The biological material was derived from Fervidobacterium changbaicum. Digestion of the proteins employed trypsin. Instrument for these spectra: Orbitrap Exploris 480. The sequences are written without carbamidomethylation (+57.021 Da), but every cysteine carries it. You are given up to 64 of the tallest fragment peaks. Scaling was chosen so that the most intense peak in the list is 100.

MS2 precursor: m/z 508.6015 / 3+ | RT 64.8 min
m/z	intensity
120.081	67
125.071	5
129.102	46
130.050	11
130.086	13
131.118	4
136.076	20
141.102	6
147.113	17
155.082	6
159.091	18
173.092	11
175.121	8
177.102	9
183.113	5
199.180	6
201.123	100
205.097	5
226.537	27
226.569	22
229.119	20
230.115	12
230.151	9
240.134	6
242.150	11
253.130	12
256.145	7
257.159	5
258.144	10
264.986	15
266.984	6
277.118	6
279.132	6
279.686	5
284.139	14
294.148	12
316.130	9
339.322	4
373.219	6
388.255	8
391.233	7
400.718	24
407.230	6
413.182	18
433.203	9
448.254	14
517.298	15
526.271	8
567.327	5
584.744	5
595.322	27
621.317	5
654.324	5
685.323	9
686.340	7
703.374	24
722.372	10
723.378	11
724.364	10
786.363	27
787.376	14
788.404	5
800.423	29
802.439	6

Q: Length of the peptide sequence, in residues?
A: Residues: 12.

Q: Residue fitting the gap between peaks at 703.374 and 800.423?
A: Difference 97.049, in line with proline (P) (residue mass 97.053).

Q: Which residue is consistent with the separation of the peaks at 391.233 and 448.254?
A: Peak-to-peak difference 57.021; matches glycine (G), residue mass 57.021.

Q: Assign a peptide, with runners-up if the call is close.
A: KYVGFEPWELQK - 0.99

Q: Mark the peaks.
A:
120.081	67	immonium F
125.071	5	unknown
129.102	46	y(1)-H2O
130.050	11	unknown
130.086	13	y(1)-NH3
131.118	4	unknown
136.076	20	immonium Y
141.102	6	unknown
147.113	17	y(1)
155.082	6	unknown
159.091	18	immonium W
173.092	11	unknown
175.121	8	unknown
177.102	9	unknown
183.113	5	unknown
199.180	6	unknown
201.123	100	unknown
205.097	5	unknown
226.537	27	unknown
226.569	22	unknown
229.119	20	unknown
230.115	12	unknown
230.151	9	unknown
240.134	6	unknown
242.150	11	unknown
253.130	12	unknown
256.145	7	unknown
257.159	5	y(2)-H2O
258.144	10	y(2)-NH3
264.986	15	unknown
266.984	6	unknown
277.118	6	unknown
279.132	6	unknown
279.686	5	unknown
284.139	14	unknown
294.148	12	unknown
316.130	9	unknown
339.322	4	unknown
373.219	6	b(3)-H2O
388.255	8	y(3)
391.233	7	b(3)
400.718	24	y(6)(2+)
407.230	6	unknown
413.182	18	internal EPW
433.203	9	unknown
448.254	14	b(4)
517.298	15	y(4)
526.271	8	unknown
567.327	5	a(5)
584.744	5	unknown
595.322	27	b(5)
621.317	5	unknown
654.324	5	internal PWELQ
685.323	9	unknown
686.340	7	unknown
703.374	24	y(5)
722.372	10	unknown
723.378	11	unknown
724.364	10	b(6)
786.363	27	unknown
787.376	14	unknown
788.404	5	unknown
800.423	29	y(6)
802.439	6	unknown

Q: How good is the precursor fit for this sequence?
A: From the calculated m/z, 508.6013, an error of +0.4 ppm follows.

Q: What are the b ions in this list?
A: b3, b4, b5 and b6.